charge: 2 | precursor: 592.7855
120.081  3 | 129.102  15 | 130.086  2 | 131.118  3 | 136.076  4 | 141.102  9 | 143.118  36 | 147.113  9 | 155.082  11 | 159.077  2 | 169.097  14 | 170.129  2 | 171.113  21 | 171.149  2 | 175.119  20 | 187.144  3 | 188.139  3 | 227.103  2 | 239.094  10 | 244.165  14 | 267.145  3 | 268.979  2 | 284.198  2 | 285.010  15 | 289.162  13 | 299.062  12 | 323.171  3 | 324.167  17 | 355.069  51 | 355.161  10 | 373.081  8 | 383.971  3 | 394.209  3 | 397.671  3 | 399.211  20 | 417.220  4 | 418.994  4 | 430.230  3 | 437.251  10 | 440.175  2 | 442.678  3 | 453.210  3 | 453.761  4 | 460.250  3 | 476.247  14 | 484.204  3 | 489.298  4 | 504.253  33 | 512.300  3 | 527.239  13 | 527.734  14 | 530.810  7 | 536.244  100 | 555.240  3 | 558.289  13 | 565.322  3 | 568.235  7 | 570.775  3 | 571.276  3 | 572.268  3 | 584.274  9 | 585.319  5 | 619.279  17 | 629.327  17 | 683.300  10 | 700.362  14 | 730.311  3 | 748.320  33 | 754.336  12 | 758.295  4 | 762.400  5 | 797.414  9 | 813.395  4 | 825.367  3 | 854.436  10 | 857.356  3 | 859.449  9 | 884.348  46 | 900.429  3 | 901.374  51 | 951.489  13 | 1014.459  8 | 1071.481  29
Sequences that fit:
  LGIH(+15.99)EDSQNR, 90%
Precursor mass error: -1.4 ppm; Matched intensity: 55%; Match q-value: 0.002; Protein match: Heat shock protein HSP 90-alpha (HSP90AA1, P07900); Protein's organism: Homo sapiens; Neutral mass: 1183.556 Da
Fragment ions: 143.12 is a2, 171.11 is b2, 175.12 is y1, 267.15 is IH(+15.99) internal, 284.20 is b3, 289.16 is y2, 324.17 is GIH(+15.99) internal, 399.21 is y3-H2O, 417.22 is y3, 437.25 is b4, 442.68 is y7-NH3++, 453.21 is GIH(+15.99)E internal, 504.25 is y4, 527.24 is y9-H2O++, 527.73 is y9-NH3++, 536.24 is y9++, 584.27 is precursor-NH3++, 619.28 is y5, 730.31 is y6-H2O, 748.32 is y6, 884.35 is y7-NH3, 901.37 is y7, 1014.46 is y8, 1071.48 is y9

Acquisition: Sample source (organism): Homo sapiens. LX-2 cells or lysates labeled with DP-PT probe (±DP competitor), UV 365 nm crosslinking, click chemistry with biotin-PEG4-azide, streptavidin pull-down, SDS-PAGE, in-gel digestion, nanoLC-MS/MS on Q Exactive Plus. The sample: strain: LX-2; material: hepatic stellate cells (live-cell labeling); comparison: 10 µM DP-PT probe versus no-probe control. Proteolysis: trypsin. Method used for fragmentation: HCD.